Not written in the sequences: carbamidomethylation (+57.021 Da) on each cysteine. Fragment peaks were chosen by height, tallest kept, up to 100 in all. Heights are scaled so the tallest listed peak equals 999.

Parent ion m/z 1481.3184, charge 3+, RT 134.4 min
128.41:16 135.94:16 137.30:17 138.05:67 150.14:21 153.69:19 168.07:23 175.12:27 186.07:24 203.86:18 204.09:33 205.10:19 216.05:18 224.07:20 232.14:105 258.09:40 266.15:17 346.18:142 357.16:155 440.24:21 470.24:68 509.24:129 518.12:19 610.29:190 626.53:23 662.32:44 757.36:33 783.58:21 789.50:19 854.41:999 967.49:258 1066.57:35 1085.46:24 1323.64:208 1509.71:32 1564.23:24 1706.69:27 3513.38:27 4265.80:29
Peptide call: QMLCTCLGNGVSCQETAVTQTYGGNSNGEPCVLPFTYNGR isolated at M+1 (probable, 85%)
Modifications: only the fixed ones; Molecular formula: C183H286N54O65S5; Bonds covered: 11 of 39; Protein's organism: Homo sapiens; Neutral mass: 4440.933 Da (M+1 peak); Order taken from the database: Q1-N27, G28-E29, P30-C31
Ion assignments:
y7	854.41
y8	967.49
y11	1323.64
y5	610.29
PCV internal	357.16
y3	346.18
y4	509.24
y2	232.14
PCVL internal	470.24
y11^2+	662.32
PC internal	258.09
y9	1066.57
y6	757.36
y13	1509.71
y1	175.12

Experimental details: The sample was prepared from Homo sapiens. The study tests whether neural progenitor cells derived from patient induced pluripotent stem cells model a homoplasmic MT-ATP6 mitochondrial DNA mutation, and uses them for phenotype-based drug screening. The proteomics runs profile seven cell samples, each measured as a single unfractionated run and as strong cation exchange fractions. The proteins underwent trypsin digestion. The data were collected using HCD fragmentation.